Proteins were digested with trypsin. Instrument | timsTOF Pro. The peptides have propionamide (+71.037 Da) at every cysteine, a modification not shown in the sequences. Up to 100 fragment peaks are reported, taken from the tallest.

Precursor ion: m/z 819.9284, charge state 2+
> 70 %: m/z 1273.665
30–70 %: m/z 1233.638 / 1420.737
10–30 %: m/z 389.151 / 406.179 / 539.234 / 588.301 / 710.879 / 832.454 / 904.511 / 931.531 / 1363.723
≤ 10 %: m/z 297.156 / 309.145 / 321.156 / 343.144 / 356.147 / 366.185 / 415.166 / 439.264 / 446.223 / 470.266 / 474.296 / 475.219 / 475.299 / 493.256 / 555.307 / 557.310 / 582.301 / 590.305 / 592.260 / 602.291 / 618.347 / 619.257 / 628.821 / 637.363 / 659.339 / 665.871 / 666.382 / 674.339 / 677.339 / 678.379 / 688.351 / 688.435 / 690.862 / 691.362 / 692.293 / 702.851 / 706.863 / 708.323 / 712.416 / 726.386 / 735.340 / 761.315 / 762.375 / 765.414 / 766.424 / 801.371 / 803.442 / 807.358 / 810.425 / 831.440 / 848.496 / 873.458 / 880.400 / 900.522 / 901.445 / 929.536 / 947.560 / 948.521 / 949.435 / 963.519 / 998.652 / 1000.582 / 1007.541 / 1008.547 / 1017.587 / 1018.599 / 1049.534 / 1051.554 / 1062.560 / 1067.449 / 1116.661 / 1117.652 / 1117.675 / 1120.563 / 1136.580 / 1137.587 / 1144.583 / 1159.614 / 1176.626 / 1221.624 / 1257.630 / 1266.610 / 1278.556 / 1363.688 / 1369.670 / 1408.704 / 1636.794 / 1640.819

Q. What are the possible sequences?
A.
1. AFFPNMVNMIVLDK (confidence 99%)

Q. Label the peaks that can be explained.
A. [(474.296, "y4"), (832.454, "y7"), (931.531, "y8"), (1062.560, "y9"), (1176.626, "y10"), (1273.665, "y11"), (1420.737, "y12"), (710.879, "y12++"), (366.185, "b3"), (708.323, "b6"), (1159.614, "y10-NH3"), (628.821, "y11-NH3++"), (343.144, "int(PNM)")]

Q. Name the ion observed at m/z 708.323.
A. m/z 708.323 is assigned as b6, that is, the first 6 residues (AFFPNM), charge 1+.

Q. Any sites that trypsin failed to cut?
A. Missed cleavages: none.